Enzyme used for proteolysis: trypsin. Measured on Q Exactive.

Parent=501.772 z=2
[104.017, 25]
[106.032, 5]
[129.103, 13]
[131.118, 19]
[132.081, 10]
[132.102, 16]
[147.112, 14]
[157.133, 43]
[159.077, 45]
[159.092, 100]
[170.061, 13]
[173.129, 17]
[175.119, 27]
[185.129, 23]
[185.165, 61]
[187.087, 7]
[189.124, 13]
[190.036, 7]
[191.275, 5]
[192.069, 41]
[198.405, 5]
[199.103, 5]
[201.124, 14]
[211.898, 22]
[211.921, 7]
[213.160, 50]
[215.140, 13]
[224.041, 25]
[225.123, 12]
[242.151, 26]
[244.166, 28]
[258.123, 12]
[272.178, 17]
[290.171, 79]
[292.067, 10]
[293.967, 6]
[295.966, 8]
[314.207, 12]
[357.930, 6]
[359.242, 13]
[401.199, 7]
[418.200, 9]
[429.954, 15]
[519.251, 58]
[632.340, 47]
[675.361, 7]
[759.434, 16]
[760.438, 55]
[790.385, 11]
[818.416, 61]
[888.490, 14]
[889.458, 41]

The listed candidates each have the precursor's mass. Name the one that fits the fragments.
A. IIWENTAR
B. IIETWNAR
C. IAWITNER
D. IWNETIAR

(C)

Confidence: 0.99
Fragment assignments: immonium W (159.092), y6 (818.416), y4 (519.251), y5 (632.340), a2 (157.133), y7 (889.458), y1 (175.119), b2 (185.129), y3 (418.200), y6-NH3++ (401.199)